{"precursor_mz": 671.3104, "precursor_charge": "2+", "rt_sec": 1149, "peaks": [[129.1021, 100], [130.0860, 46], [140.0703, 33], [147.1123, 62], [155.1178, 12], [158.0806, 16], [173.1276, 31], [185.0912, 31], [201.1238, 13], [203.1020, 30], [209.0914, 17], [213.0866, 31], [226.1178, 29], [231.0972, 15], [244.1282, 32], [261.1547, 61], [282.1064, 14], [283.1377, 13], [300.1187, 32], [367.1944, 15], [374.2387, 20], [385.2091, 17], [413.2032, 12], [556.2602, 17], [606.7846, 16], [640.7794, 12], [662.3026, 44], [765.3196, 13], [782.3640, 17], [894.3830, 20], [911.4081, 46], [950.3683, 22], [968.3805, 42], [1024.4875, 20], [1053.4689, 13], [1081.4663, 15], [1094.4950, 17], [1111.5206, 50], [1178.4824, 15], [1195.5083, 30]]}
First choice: ETSIEQEELNK and a sodium ion in place of a proton (+21.982 Da), position not fixed by the fragments (90%)
Neutral mass: 1340.606 Da
Assignments: 129.1021 -> y1-H2O | 130.0860 -> y1-NH3 | 147.1123 -> y1 | 173.1276 -> internal-SI-CO | 201.1238 -> internal-SI | 203.1020 -> a2 | 213.0866 -> b2-H2O | 231.0972 -> b2 | 244.1282 -> y2-NH3 | 261.1547 -> y2 | 300.1187 -> b3-H2O | 374.2387 -> y3 | 413.2032 -> b4-H2O | 556.2602 -> y9 2+ | 606.7846 -> y10 2+ | 662.3026 -> p-H2O 2+ | 894.3830 -> y7-NH3 | 911.4081 -> y7 | 950.3683 -> b8-H2O | 968.3805 -> b8 | 1024.4875 -> y8 | 1053.4689 -> a9 | 1081.4663 -> b9 | 1094.4950 -> y9-NH3 | 1111.5206 -> y9 | 1178.4824 -> b10-NH3 | 1195.5083 -> b10

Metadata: The enzyme used for digestion was trypsin. Instrument: Q Exactive, HCD.